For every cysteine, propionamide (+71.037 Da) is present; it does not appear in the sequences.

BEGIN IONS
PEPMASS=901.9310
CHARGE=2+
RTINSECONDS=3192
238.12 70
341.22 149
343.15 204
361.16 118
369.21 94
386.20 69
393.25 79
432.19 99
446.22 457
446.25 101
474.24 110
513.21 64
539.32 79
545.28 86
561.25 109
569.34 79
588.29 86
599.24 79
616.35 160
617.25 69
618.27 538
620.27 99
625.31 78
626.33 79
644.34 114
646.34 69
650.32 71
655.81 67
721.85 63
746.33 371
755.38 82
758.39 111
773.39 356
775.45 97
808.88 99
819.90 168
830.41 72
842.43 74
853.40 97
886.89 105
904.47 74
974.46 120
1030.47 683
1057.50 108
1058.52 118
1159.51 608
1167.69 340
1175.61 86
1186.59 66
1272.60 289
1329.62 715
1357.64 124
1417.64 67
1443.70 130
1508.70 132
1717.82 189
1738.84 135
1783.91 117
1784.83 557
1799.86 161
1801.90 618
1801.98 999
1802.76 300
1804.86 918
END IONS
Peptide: VSCLGLEGNLQGDPCR, confident
Molecular formula: C73H123N23O26S2; Calculated monoisotopic mass: 1801.8451 Da; Mass error: +1.3 ppm; Intensity explained: 43%; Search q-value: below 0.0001; Residues whose order the peaks leave open: V1-S2, N9-L10, P14-R16
Ions assigned: 1329.62 -> y12, 1030.47 -> y9, 1159.51 -> y10, 618.27 -> y5, 446.22 -> y3, 746.33 -> y6, 773.39 -> b7, 1272.60 -> y11, 343.15 -> b3-H2O, 616.35 -> a6, 1357.64 -> b13, 361.16 -> b3, 644.34 -> b6, 474.24 -> b4, 561.25 -> y4, 432.19 -> int SCLG, 808.88 -> y14^2, 755.38 -> b7-H2O, 626.33 -> b6-H2O, 830.41 -> b8, 721.85 -> y13^2

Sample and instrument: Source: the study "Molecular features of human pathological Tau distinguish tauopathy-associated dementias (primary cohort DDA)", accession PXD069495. The analysed material came from Homo sapiens. Sample conditions: material: cerebral cortex; clinical group: chronic traumatic encephalopathy; extract: sarkosyl-insoluble fraction. Proteolysis was carried out with trypsin. The measurements were made on timsTOF Pro.